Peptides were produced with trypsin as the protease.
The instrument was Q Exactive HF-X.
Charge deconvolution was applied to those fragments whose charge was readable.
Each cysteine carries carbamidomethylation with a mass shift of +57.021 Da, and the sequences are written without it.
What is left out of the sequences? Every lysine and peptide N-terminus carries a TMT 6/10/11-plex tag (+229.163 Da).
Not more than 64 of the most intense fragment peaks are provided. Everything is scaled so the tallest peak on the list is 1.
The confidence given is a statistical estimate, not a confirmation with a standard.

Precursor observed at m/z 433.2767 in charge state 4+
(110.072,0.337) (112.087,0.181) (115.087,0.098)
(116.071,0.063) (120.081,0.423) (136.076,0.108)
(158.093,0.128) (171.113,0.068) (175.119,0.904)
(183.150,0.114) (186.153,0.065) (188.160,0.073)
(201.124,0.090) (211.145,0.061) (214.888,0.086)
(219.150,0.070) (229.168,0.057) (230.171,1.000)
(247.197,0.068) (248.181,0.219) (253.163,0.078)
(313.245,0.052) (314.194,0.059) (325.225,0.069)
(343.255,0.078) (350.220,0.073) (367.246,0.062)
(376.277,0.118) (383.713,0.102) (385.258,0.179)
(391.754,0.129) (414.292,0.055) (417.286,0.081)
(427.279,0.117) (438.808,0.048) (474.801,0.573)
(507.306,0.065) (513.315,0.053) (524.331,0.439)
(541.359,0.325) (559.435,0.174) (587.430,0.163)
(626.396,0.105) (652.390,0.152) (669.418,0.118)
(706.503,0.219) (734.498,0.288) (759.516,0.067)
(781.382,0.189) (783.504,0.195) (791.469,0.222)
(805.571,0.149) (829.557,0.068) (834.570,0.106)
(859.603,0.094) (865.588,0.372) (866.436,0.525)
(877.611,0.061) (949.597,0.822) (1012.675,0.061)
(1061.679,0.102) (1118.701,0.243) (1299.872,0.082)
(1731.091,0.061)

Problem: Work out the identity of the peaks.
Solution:
175.119 → y1
541.359 → y4
669.418 → y6
391.754 → y7²⁺
587.430 → b1
734.498 → b2
417.286 → b3²⁺
474.801 → b4²⁺
1061.679 → b5
1118.701 → b6
158.093 → y1-NH3
314.194 → y2-NH3
427.279 → y3-NH3
524.331 → y4-NH3
652.390 → y6-NH3
559.435 → a1
706.503 → a2
805.571 → a3
171.113 → int. LG
183.150 → int. PL-CO
211.145 → int. PL
367.246 → int. PLR
112.087 → imm. R-NH3
120.081 → imm. F
230.171 → whole tag

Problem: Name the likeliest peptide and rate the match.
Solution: KFVDLGAPLRR, probability 0.99

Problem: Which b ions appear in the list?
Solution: b1, b2, b3, b4, b5 and b6.

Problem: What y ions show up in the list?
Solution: y1, y4, y6 and y7.

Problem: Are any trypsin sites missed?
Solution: Yes, 2: after K1 and R10.

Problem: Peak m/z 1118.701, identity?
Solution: The signal at m/z 1118.701 corresponds to b6, namely the first 6 residues (KFVDLG), charge 1+.